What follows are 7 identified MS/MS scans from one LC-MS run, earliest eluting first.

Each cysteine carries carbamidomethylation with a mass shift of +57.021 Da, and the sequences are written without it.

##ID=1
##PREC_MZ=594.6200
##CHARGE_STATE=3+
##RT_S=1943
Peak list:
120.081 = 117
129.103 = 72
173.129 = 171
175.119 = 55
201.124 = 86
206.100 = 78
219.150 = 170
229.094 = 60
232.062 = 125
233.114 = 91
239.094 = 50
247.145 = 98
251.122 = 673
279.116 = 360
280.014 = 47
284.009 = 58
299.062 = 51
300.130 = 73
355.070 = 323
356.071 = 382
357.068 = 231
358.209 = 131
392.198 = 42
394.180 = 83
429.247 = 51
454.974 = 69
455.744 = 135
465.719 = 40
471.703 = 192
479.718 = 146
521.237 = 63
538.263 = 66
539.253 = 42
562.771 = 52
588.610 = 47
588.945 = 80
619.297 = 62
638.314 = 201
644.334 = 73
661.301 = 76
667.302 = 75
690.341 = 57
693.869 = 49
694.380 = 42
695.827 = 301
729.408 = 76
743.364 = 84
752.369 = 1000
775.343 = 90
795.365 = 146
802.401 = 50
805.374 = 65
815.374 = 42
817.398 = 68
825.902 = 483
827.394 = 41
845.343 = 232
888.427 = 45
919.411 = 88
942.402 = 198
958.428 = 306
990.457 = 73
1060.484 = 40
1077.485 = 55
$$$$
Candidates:
#1 MFLDSKEEGTSQAPNK [0.99]
Assigned peaks:
Imm-F 120.08
y_1-H2O 129.10
a_2 251.12
b_2 279.12
y_3 358.21
b_3 392.20
y_4 429.25
prec-H2O 3+ 588.61
prec-NH3 3+ 588.95
y_12 2+ 638.31
y_6 644.33
y_13 2+ 695.83
y_14-H2O 2+ 743.36
y_14 2+ 752.37
y_8 802.40
y_15-NH3 2+ 817.40
y_15 2+ 825.90
y_10 1060.48

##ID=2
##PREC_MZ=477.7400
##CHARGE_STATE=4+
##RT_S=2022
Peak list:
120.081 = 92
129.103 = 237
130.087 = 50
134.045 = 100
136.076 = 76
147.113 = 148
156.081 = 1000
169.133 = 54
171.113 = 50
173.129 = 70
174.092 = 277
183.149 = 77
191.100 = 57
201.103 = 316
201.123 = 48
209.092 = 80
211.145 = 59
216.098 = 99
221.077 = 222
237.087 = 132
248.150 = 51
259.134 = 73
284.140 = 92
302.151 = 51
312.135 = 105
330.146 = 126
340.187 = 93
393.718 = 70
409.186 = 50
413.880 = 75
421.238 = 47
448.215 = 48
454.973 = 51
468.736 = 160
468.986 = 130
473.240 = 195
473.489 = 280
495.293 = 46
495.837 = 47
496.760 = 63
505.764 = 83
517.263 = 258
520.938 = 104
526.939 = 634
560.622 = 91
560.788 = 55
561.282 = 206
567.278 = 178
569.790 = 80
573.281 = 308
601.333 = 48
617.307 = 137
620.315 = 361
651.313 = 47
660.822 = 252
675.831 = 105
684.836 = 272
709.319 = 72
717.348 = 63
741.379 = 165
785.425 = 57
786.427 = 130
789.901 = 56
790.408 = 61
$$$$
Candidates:
#1 [+42.0106]-WTPLETQEKEEGYKK [0.99]
Assigned peaks:
y_1-H2O 129.10
y_1-NH3 130.09
Imm-Y 136.08
y_1 147.11
int. PL-CO 183.15
a_1 201.10
int. PL 211.15
y_4 2+ 248.15
a_2 302.15
b_2-H2O 312.14
b_2 330.15
int. PLE 340.19
b_3-H2O 409.19
y_10 3+ 413.88
prec-H2O 4+ 473.24
prec-NH3 4+ 473.49
y_4 495.29
y_8-H2O 2+ 496.76
y_8 2+ 505.76
y_13 3+ 526.94
y_14 3+ 560.62
y_9-H2O 2+ 560.79
y_9-NH3 2+ 561.28
y_9 2+ 569.79
y_10 2+ 620.32
b_5-H2O 651.31
y_11-H2O 2+ 675.83
y_11 2+ 684.84
y_12 2+ 741.38
y_13 2+ 789.90
y_13 2+ M+1 790.41

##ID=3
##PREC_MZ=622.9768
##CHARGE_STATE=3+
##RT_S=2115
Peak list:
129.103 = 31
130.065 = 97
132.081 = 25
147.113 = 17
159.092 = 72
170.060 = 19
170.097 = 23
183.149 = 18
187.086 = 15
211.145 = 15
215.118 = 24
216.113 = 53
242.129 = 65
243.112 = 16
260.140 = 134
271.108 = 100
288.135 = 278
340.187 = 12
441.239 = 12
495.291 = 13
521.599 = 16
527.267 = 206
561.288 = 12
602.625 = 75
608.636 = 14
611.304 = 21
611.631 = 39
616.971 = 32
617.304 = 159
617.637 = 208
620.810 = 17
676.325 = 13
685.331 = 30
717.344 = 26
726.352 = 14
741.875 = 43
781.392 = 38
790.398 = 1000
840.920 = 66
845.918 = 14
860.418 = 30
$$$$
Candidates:
#1 WTPLETQ[+0.9840]EKEEGYKK [0.99]
Assigned peaks:
y_1-H2O 129.10
y_1 147.11
Imm-W 159.09
int. PL-CO 183.15
int. PL 211.15
a_2 260.14
b_2 288.14
int. PLE 340.19
y_7 2+ 441.24
y_4 495.29
y_13 3+ 527.27
prec-H2O 3+ 616.97
prec-NH3 3+ 617.30
prec-NH3 3+ M+1 617.64
y_10 2+ 620.81
y_11-H2O 2+ 676.33
y_11 2+ 685.33
y_12 2+ 741.88
y_13-H2O 2+ 781.39
y_13 2+ 790.40
y_14 2+ 840.92

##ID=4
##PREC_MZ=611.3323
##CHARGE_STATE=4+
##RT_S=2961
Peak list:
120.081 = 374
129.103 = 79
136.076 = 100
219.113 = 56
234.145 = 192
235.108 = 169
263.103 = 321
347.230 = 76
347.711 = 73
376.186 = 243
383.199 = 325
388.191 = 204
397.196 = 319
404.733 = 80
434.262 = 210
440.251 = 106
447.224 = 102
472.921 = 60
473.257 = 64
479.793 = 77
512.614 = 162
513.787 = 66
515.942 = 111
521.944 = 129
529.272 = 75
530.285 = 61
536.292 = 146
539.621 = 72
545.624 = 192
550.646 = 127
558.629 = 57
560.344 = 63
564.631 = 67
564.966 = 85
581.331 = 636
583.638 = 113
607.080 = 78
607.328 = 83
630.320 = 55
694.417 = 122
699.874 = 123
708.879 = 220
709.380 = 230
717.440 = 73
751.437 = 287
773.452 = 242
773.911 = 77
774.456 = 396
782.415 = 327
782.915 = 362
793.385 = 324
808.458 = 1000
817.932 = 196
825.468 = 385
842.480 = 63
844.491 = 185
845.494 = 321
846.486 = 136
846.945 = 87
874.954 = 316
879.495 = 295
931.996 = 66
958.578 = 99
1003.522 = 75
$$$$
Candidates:
#1 RKDETYPIKSPTFAGGLFSISK [0.99]
Assigned peaks:
Imm-F 120.08
y_1-H2O 129.10
Imm-Y 136.08
int. FA 219.11
y_2 234.15
int. FS 235.11
y_3 347.23
y_6 2+ 347.71
b_6-H2O 2+ 388.19
b_6 2+ 397.20
y_8 2+ 404.73
y_4 434.26
y_9 2+ 440.25
b_12 3+ 472.92
b_12 3+ M+1 473.26
y_10 2+ 513.79
b_13 3+ 521.94
b_4 529.27
b_14 3+ 545.62
y_16 3+ 550.65
b_15 3+ 564.63
b_15 3+ M+1 564.97
y_5 581.33
b_16 3+ 583.64
prec-NH3 4+ 607.08
prec-NH3 4+ M+1 607.33
b_5 630.32
y_6 694.42
b_12-H2O 2+ 699.87
b_12 2+ 708.88
b_12 2+ M+1 709.38
y_7 751.44
b_13 2+ 782.42
b_13 2+ M+1 782.92
b_6 793.39
y_8 808.46
b_14 2+ 817.93
y_16 2+ 825.47
b_16 2+ 874.95
y_9 879.50
b_8 1003.52

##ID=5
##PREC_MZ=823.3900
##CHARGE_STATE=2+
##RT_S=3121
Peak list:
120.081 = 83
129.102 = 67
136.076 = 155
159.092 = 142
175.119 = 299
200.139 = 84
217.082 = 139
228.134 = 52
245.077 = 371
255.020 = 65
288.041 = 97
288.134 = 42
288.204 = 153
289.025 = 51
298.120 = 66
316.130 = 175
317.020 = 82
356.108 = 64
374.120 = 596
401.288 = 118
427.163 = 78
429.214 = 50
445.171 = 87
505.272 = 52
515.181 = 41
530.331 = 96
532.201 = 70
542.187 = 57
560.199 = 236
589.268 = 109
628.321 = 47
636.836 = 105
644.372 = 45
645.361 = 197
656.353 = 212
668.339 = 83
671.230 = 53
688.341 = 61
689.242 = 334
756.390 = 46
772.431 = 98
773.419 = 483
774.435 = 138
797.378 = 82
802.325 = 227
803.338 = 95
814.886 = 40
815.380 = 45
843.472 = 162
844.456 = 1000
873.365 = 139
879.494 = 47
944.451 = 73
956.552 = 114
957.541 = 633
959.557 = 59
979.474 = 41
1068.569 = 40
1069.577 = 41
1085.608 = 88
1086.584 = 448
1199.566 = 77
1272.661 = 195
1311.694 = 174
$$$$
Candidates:
#1 DEEWELAQDQ[+0.9840]LIR [0.99]
Assigned peaks:
Imm-W 159.09
y_1 175.12
a_2 217.08
b_2 245.08
int. EW-CO 288.13
y_2 288.20
int. EW-H2O 298.12
int. EW 316.13
b_3-H2O 356.11
b_3 374.12
y_3 401.29
int. EEW-H2O 427.16
int. WEL 429.21
int. EEW 445.17
y_4 530.33
b_4-H2O 542.19
b_4 560.20
y_10 2+ 636.84
y_5 645.36
b_5-H2O 671.23
b_5 689.24
y_6-NH3 756.39
y_6 773.42
b_6 802.33
y_7 844.46
b_7 873.37
y_8 957.54
y_9-H2O 1068.57
y_9-H2O M+1 1069.58
y_9 1086.58
y_10 1272.66

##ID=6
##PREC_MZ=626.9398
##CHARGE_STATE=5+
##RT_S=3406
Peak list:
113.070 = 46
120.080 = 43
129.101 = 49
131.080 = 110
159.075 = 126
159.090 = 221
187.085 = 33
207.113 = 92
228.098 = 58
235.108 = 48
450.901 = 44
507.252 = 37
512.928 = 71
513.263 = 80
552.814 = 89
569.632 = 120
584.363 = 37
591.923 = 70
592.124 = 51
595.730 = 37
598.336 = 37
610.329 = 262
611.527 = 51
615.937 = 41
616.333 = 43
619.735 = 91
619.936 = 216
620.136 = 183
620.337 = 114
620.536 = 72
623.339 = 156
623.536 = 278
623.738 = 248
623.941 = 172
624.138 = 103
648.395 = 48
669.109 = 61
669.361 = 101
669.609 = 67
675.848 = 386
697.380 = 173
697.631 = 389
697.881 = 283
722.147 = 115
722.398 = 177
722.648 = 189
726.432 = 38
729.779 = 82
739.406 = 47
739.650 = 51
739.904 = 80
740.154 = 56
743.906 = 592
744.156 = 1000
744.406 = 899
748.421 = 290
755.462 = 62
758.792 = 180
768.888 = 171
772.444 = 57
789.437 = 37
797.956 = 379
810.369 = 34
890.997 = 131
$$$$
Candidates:
#1 GTSVIARNQVRLAEVWMDSYKKIFYR [0.90]
Assigned peaks:
Imm-F 120.08
a_2 131.08
b_2 159.08
Imm-W 159.09
b_3-H2O 228.10
y_10 3+ 450.90
y_11 3+ 512.93
y_11 3+ M+1 513.26
y_8 2+ 552.81
y_4 598.34
y_9 2+ 610.33
prec-H2O 5+ 623.34
prec-NH3 5+ 623.54
prec-NH3 5+ M+1 623.74
prec-NH3 5+ M+2 623.94
prec-NH3 5+ M+3 624.14
y_10 2+ 675.85
y_5 726.43
b_14-NH3 2+ 739.90
b_14 2+ 748.42
y_11 2+ 768.89
b_15-NH3 2+ 789.44
b_15 2+ 797.96
b_16 2+ 891.00

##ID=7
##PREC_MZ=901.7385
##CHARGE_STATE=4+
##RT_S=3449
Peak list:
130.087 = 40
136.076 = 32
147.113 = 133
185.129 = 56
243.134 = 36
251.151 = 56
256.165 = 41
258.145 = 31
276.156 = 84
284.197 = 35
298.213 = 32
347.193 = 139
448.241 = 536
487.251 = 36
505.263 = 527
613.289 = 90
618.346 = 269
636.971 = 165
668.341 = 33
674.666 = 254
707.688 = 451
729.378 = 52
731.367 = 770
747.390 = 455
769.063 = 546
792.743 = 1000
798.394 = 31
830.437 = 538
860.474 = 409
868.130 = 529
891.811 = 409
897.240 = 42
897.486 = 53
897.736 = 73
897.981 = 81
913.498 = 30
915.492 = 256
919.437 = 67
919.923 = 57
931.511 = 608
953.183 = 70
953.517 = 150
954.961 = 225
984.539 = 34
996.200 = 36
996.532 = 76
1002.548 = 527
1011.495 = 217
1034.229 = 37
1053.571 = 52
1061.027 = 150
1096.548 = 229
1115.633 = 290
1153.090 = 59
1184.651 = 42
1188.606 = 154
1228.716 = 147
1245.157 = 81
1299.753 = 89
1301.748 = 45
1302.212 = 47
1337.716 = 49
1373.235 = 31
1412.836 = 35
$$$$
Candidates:
#1 HLVTM[+15.9949]ATSEHVIMQNEALVALALIAALELGTAEK [0.90]
#2 HLVTMATSEHVIM[+15.9949]QNEALVALALIAALELGTAEK [0.05]
Assigned peaks for the leading candidate:
y_1-NH3 130.09
y_1 147.11
int. AL 185.13
int. LE 243.13
b_2 251.15
int. ALA 256.17
y_2-H2O 258.15
y_2 276.16
int. ALV 284.20
int. LAL 298.21
y_3 347.19
y_4 448.24
y_5-H2O 487.25
y_5 505.26
b_16 3+ 613.29
y_6 618.35
b_17 3+ 636.97
b_12 2+ 668.34
b_18 3+ 674.67
b_19 3+ 707.69
y_7-H2O 729.38
b_20 3+ 731.37
y_7 747.39
b_21 3+ 769.06
b_22 3+ 792.74
b_23 3+ 830.44
y_8 860.47
b_24 3+ 868.13
b_25 3+ 891.81
prec-H2O 4+ 897.24
prec-NH3 4+ 897.49
prec-NH3 4+ M+1 897.74
prec-NH3 4+ M+2 897.98
y_9-H2O 913.50
b_26 3+ 915.49
b_16 2+ 919.44
y_9 931.51
b_27 3+ 953.18
b_27 3+ M+1 953.52
b_17 2+ 954.96
y_10-H2O 984.54
b_28 3+ 996.20
b_28 3+ M+1 996.53
y_10 1002.55
b_18 2+ 1011.50
b_19 2+ 1061.03
b_20 2+ 1096.55
y_11 1115.63
b_21 2+ 1153.09
b_22 2+ 1188.61
y_12 1228.72
b_23 2+ 1245.16
y_13 1299.75
y_14 1412.84

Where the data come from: Taxonomy: Homo sapiens. The sample was digested using trypsin. Fragmented by HCD.